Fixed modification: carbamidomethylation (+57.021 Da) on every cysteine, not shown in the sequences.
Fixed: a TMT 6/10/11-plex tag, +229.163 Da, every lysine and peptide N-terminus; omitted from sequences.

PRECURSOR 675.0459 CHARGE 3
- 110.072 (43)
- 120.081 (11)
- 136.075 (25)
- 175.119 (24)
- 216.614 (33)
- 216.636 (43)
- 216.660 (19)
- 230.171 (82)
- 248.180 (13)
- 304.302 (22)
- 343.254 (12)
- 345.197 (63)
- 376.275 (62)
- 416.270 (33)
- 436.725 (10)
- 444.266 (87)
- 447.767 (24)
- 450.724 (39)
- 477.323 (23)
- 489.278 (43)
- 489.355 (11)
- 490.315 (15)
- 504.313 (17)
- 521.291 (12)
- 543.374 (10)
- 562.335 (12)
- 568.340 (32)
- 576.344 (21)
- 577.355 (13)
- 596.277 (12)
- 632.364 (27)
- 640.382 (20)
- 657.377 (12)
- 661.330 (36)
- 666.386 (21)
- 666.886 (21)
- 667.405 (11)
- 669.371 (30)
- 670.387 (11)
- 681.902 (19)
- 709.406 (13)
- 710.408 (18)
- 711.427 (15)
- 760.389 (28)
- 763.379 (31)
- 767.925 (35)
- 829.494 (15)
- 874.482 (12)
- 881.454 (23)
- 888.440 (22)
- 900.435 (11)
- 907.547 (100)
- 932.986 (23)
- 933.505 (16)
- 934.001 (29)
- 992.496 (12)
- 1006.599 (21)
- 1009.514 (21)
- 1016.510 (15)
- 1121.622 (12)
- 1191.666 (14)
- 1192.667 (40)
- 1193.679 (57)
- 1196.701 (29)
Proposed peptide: KFCIQQVGDVTNR [confident, 99%]
Chemical formula: C82[13C]8H149N23[15N]2O25S; Precursor mass error: +3.6 ppm; Share of listed intensity explained: 28%; Bonds covered: 8 of 12; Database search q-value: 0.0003; Measured neutral mass: 2022.116 Da
Peak labels: 120.081 immonium F, 175.119 y1, 230.171 intact tag, 447.767 b3++, 489.278 y4, 504.313 b4++, 568.340 b5++, 632.364 b6++, 661.330 y6, 669.371 precursor-NH3+++, 681.902 b7++, 710.408 b8++, 760.389 y7, 767.925 b9++, 888.440 y8, 1016.510 y9

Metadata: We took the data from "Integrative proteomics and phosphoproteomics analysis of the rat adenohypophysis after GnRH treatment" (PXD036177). Species: Rattus norvegicus. Conditions of this sample: material: adenohypophysis; multiplexed conditions: negative control and GnRH (gonadorelin) treated. Peptides were generated by digestion with trypsin. Mass spectrometer: Q Exactive HF. Fragmentation method: HCD.